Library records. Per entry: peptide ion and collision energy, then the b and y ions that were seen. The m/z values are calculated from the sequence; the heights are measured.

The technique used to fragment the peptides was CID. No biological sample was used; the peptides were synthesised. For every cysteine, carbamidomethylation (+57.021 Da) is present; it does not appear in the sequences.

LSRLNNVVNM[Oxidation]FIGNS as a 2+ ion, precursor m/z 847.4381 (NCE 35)
mass=277.114;height=2 y(3)
mass=357.224;height=5 b(3)
mass=390.198;height=7 y(4)
mass=399.235;height=1 b(7)(2+)
mass=448.769;height=1 b(8)(2+)
mass=470.309;height=4 b(4)
mass=537.267;height=11 y(5)
mass=579.308;height=8 b(10)(2+)
mass=584.352;height=12 b(5)
mass=652.843;height=27 b(11)(2+)
mass=684.302;height=12 y(6)
mass=698.394;height=13 b(6)
mass=709.385;height=56 b(12)(2+)
mass=737.895;height=19 b(13)(2+)
mass=747.380;height=3 y(13)(2+)
mass=794.917;height=46 b(14)(2+)
mass=797.463;height=53 b(7)
mass=798.345;height=63 y(7)
mass=896.531;height=100 b(8)
mass=897.413;height=54 y(8)
mass=996.482;height=5 y(9)
mass=1010.574;height=19 b(9)
mass=1110.525;height=6 y(10)
mass=1157.609;height=23 b(10)
mass=1224.568;height=3 y(11)
mass=1304.678;height=23 b(11)
mass=1337.652;height=3 y(12)
mass=1417.762;height=27 b(12)
mass=1474.783;height=4 b(13)
mass=1493.753;height=1 y(13)

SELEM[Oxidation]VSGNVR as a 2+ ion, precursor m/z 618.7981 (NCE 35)
mass=175.119;height=1 y(1)
mass=217.082;height=11 b(2)
mass=274.187;height=11 y(2)
mass=316.180;height=1 y(6)(2+)
mass=330.166;height=11 b(3)
mass=388.230;height=8 y(3)
mass=389.697;height=2 y(7)(2+)
mass=445.252;height=52 y(4)
mass=454.219;height=5 y(8)(2+)
mass=459.209;height=13 b(4)
mass=510.761;height=64 y(9)(2+)
mass=532.284;height=100 y(5)
mass=575.282;height=1 y(10)(2+)
mass=606.244;height=16 b(5)
mass=631.352;height=36 y(6)
mass=705.312;height=39 b(6)
mass=778.388;height=40 y(7)
mass=792.344;height=26 b(7)
mass=849.366;height=3 b(8)
mass=907.430;height=30 y(8)
mass=963.409;height=9 b(9)
mass=1020.514;height=12 y(9)
mass=1062.477;height=14 b(10)

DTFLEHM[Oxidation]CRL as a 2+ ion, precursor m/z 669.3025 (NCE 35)
mass=217.082;height=2 b(2)
mass=288.203;height=5 y(2)
mass=364.150;height=20 b(3)
mass=366.668;height=9 y(5)(2+)
mass=372.172;height=1 b(6)(2+)
mass=431.189;height=8 y(6)(2+)
mass=445.689;height=1 b(7)(2+)
mass=448.234;height=26 y(3)
mass=477.234;height=13 b(4)
mass=487.731;height=32 y(7)(2+)
mass=525.705;height=1 b(8)(2+)
mass=561.265;height=63 y(8)(2+)
mass=595.269;height=55 y(4)
mass=603.755;height=30 b(9)(2+)
mass=606.277;height=13 b(5)
mass=611.789;height=100 y(9)(2+)
mass=732.328;height=96 y(5)
mass=743.336;height=24 b(6)
mass=861.371;height=82 y(6)
mass=890.371;height=11 b(7)
mass=974.455;height=27 y(7)
mass=1050.402;height=4 b(8)
mass=1121.523;height=5 y(8)
mass=1206.503;height=1 b(9)
mass=1222.571;height=1 y(9)

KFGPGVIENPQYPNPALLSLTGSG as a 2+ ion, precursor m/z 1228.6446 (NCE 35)
mass=430.245;height=1 b(4)
mass=434.225;height=1 y(5)
mass=487.266;height=1 b(5)
mass=521.257;height=7 y(6)
mass=586.335;height=7 b(6)
mass=634.341;height=9 y(7)
mass=699.419;height=9 b(7)
mass=714.370;height=2 b(13)(2+)
mass=747.425;height=6 y(8)
mass=771.391;height=1 b(14)(2+)
mass=818.462;height=1 y(9)
mass=828.461;height=20 b(8)
mass=855.436;height=4 b(16)(2+)
mass=911.978;height=4 b(17)(2+)
mass=915.515;height=22 y(10)
mass=942.504;height=52 b(9)
mass=968.520;height=28 b(18)(2+)
mass=1012.036;height=10 b(19)(2+)
mass=1029.557;height=3 y(11)
mass=1039.557;height=5 b(10)
mass=1068.578;height=23 b(20)(2+)
mass=1119.102;height=40 b(21)(2+)
mass=1126.610;height=64 y(12)
mass=1147.613;height=17 b(22)(2+)
mass=1167.616;height=26 b(11)
mass=1191.129;height=32 b(23)(2+)
mass=1289.674;height=20 y(13)
mass=1330.679;height=100 b(12)
mass=1417.732;height=3 y(14)
mass=1427.732;height=2 b(13)
mass=1514.785;height=52 y(15)
mass=1541.775;height=29 b(14)
mass=1628.828;height=13 y(16)
mass=1638.828;height=2 b(15)
mass=1709.865;height=11 b(16)
mass=1757.870;height=4 y(17)
mass=1822.949;height=18 b(17)
mass=1870.954;height=3 y(18)
mass=1936.033;height=17 b(18)
mass=1970.023;height=1 y(19)